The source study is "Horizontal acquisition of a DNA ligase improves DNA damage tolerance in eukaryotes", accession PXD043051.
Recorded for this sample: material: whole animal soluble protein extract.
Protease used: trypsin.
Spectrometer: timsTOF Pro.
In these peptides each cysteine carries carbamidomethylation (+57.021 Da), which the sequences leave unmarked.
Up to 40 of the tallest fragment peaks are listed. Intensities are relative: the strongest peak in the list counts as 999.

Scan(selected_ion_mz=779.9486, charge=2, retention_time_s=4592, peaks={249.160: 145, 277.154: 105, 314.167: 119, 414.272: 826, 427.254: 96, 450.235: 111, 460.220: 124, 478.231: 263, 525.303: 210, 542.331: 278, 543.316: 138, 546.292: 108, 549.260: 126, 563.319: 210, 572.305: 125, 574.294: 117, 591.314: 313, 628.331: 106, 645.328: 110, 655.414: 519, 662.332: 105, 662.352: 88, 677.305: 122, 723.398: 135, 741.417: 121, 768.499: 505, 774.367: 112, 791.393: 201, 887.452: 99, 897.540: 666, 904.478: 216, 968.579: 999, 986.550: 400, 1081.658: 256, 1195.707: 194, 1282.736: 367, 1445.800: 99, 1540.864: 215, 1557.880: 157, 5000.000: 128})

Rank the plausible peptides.
IYSNLAEIIQPLGK [99%]

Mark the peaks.
249.16 a2 | 277.15 b2 | 414.27 y4 | 427.25 internal-LAEI | 450.24 a4 | 460.22 b4-H2O | 478.23 b4 | 525.30 y5-NH3 | 542.33 y5 | 563.32 a5 | 591.31 b5 | 645.33 b6-NH3 | 655.41 y6 | 662.35 b6 | 723.40 y13^2 | 768.50 y7 | 774.37 b7-NH3 | 791.39 b7 | 887.45 b8-NH3 | 897.54 y8 | 904.48 b8 | 968.58 y9 | 1081.66 y10 | 1195.71 y11 | 1282.74 y12 | 1445.80 y13

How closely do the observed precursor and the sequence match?
theoretical_mz=779.9456; error=+3.8 ppm.

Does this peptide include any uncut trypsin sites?
Zero.

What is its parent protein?
Uncharacterized protein (EDS130_LOCUS19195, A0A816BPM1, Adineta ricciae), residues 42 to 55 (not unique: other genes encoding it, 14).

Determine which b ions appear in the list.
b2, b4, b5, b6, b7 and b8.